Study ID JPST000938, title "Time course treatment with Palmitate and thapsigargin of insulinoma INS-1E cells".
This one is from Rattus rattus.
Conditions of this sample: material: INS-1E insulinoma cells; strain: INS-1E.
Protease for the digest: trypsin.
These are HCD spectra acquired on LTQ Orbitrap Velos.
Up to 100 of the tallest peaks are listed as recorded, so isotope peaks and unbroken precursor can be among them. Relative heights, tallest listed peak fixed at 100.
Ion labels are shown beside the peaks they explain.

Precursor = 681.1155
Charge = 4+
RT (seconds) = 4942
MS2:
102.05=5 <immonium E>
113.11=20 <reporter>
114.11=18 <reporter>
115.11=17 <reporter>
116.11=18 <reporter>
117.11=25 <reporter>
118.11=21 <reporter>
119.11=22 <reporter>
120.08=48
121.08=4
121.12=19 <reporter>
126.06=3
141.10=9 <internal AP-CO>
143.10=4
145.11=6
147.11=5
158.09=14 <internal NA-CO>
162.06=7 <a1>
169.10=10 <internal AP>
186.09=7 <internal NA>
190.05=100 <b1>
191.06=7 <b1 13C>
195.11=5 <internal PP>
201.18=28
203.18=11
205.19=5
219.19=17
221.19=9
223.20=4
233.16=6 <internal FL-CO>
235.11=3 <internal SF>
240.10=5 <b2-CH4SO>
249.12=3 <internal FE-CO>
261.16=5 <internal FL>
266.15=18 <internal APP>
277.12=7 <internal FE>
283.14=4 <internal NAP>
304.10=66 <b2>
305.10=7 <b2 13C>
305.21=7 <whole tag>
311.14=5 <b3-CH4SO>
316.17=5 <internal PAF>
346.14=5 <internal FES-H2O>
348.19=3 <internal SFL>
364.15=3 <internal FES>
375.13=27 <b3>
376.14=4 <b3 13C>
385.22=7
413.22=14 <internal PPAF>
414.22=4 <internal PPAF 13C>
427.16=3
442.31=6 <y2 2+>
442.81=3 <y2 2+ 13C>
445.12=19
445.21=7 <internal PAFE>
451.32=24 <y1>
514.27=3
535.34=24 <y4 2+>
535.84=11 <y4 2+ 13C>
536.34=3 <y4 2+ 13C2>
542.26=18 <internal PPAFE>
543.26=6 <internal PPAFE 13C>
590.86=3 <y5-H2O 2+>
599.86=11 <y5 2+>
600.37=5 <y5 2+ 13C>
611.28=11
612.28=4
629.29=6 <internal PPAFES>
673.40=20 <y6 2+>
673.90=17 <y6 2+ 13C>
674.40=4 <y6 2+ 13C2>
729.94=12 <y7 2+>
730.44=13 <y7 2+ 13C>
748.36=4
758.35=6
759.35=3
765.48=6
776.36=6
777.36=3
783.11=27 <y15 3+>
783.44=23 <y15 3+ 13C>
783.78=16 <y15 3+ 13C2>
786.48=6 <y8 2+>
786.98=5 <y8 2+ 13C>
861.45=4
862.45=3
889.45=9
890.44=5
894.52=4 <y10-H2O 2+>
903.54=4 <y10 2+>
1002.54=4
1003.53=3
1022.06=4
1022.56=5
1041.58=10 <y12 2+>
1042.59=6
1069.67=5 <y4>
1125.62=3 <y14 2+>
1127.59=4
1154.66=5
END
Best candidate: (ac)-M(ox)NAPPAFESFLLFEGEK(itraq8)K(itraq8)
Assignment confidence: 0.99
Elemental formula: C112[13C]14H193N27[15N]2O35S | Monoisotopic mass: 2720.4345 Da | Matched intensity: 75% | Backbone bonds with an ion: 13 of 17 | Source protein: Polymerase (RNA) II (DNA directed) polypeptide J (Predicted) (Polr2j, A6J085) | Position in protein: 1-18 | Observed mass: 2720.433 Da | Residues whose order the peaks leave open: P5-A6, F7-E8, S9-F10, G15-E16